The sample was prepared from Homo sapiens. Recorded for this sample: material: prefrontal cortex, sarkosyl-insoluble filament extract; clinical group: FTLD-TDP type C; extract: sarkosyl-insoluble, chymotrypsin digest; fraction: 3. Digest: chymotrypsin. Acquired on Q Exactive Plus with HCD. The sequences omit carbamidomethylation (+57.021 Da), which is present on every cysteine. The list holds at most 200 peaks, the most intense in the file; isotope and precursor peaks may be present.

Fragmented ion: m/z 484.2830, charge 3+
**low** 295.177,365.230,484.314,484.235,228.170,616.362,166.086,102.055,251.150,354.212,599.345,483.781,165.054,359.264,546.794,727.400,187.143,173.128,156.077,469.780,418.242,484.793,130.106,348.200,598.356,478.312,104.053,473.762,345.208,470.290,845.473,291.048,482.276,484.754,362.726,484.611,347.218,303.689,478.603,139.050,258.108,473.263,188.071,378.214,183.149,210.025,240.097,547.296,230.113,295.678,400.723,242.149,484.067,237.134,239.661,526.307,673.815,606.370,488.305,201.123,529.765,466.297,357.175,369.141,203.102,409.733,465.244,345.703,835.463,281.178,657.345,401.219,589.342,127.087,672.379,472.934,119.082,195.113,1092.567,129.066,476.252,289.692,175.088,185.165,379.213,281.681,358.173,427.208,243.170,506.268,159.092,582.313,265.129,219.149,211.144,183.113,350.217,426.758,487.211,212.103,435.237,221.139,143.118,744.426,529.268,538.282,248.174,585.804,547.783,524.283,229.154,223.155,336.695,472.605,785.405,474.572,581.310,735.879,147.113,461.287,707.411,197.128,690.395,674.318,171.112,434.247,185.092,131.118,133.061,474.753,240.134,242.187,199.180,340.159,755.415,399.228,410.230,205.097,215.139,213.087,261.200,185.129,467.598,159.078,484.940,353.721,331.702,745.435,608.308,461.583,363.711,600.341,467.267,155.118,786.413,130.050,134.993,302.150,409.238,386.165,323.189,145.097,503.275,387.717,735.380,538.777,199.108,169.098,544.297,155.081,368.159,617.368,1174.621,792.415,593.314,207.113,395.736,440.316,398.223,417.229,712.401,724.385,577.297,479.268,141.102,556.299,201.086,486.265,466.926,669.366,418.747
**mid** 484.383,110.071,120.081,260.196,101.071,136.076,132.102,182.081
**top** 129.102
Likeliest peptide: KVHLQTQQEVKL, probability 99%
PTMs: none
Molecular formula: C64H111N19O19
Error: -2.2 ppm
Backbone bonds with an ion: 10 of 11
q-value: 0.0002
Protein: Mitochondrial dicarboxylate carrier (SLC25A10, Q9UBX3)
Organism: Homo sapiens
Precursor neutral mass: 1449.827 Da
Matched peaks: 101.071 = Q immonium | 102.055 = E immonium | 110.071 = H immonium | 132.102 = y(1) | 211.144 = b(2)-NH3 | 228.170 = b(2) | 239.661 = b(4) 2+ | 242.187 = y(2)-H2O | 243.170 = y(2)-NH3 | 260.196 = y(2) | 261.200 = y(2) M+1 | 295.177 = b(5)-NH3 2+ | 295.678 = b(5)-NH3 2+ M+1 | 303.689 = b(5) 2+ | 340.159 = internal-QTQ-H2O | 345.208 = b(6)-H2O 2+ | 345.703 = b(6)-NH3 2+ | 347.218 = b(3)-H2O | 348.200 = b(3)-NH3 | 350.217 = internal-VHL | 354.212 = b(6) 2+ | 357.175 = internal-QEV | 358.173 = internal-QTQ | 359.264 = y(3) | 363.711 = y(6)-H2O 2+ | 365.230 = b(3) | 386.165 = internal-QQE | 409.238 = b(7)-H2O 2+ | 409.733 = b(7)-NH3 2+ | 418.242 = b(7) 2+ | 418.747 = b(7) 2+ M+1 | 461.287 = b(4)-NH3 | 470.290 = y(4)-H2O | 473.263 = b(8)-H2O 2+ | 473.762 = b(8)-NH3 2+ | 478.312 = b(4) | 478.603 = precursor-NH3 3+ | 482.276 = b(8) 2+ | 487.211 = internal-TQQE | 488.305 = y(4) | 538.282 = b(9)-NH3 2+ | 546.794 = b(9) 2+ | 547.296 = b(9) 2+ M+1 | 589.342 = b(5)-NH3 | 598.356 = y(5)-H2O | 599.345 = y(5)-NH3 | 606.370 = b(5) | 616.362 = y(5) | 617.368 = y(5) M+1 | 690.395 = b(6)-NH3 | 707.411 = b(6) | 727.400 = y(6)-NH3 | 744.426 = y(6) | 745.435 = y(6) M+1 | 845.473 = y(7) | 1092.567 = b(9) | 1174.621 = b(10)-NH3